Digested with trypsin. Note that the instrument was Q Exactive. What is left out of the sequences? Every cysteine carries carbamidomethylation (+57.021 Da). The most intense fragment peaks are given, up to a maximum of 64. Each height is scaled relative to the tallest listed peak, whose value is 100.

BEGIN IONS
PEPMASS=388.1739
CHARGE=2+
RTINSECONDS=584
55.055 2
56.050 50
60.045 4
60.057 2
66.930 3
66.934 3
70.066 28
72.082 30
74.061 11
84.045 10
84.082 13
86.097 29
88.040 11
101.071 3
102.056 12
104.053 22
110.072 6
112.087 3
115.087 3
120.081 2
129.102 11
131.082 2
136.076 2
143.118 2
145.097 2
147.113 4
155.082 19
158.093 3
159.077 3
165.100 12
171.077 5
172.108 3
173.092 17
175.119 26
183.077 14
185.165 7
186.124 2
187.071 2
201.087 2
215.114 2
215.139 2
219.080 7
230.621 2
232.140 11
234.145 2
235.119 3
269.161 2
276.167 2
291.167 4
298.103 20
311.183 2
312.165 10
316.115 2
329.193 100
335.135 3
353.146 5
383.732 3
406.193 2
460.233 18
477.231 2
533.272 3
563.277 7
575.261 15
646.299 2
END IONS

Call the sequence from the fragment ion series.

Since the precursor at m/z 388.1739 has charge 2+, its neutral mass is 774.333 Da.

Stepping through the y ions from the C-terminus, beginning from water plus a proton (19.018):
y1 175.119: +156.101 = R
y2 232.140: +57.021 = G
y3 329.193: +97.053 = P
y4 460.233: +131.040 = M
y5 575.261: +115.028 = D
y6 646.299: +71.038 = A
Last y ion to MH+: 129.04 = E

Beginning at a proton (1.007), read the b ions from the N-terminus:
b2 201.087: +200.080 = a gap that fits A + E (order open)
b3 316.115: +115.028 = D

The peptide comes out as EADMPGR, calculated mass 774.333 Da.

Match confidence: very strong
Interpreted peaks: y1 at 175.119; y2 at 232.140; y3 at 329.193; y4 at 460.233; y4(2+) at 230.621; y5 at 575.261; y6 at 646.299; b2 at 201.087; b3 at 316.115; y1-NH3 at 158.093; y2-NH3 at 215.114; y3-H2O at 311.183; y3-NH3 at 312.165; b2-H2O at 183.077; b3-H2O at 298.103; a1 at 102.056; a2 at 173.092; internal PG at 155.082; internal AD-CO at 159.077; internal AD at 187.071; imm(P) at 70.066; imm(E-H2O) at 84.045; imm(D) at 88.040; imm(M) at 104.053; imm(R-NH3) at 112.087